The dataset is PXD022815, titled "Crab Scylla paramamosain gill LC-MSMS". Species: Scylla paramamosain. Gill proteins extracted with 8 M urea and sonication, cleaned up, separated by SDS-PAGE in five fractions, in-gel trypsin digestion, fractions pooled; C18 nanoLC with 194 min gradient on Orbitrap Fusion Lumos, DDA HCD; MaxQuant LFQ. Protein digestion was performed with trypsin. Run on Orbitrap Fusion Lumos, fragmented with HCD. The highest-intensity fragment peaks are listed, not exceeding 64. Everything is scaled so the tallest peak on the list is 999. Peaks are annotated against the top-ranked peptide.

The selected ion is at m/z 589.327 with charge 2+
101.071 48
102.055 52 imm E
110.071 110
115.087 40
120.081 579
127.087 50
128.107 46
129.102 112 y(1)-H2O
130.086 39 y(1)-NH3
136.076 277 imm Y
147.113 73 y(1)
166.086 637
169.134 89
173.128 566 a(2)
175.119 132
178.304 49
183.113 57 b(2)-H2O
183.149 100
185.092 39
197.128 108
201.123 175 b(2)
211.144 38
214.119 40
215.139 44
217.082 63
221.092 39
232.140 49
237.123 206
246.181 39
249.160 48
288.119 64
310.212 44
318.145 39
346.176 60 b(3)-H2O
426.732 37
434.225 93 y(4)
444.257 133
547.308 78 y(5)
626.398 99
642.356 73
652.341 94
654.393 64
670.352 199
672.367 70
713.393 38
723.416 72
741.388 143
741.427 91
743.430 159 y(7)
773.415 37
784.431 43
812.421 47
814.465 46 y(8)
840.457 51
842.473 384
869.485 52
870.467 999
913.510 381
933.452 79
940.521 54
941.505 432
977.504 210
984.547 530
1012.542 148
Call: VTYAPVISAEK
Probability: 0.90
Competing matches: none found
Modifications: none
Calculated monoisotopic mass: 1176.6390 Da
Intensity explained: 20%
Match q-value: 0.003
Cleavage: one end was not made by the enzyme
Order taken from the database: V1-T2, P5-V6, S8-E10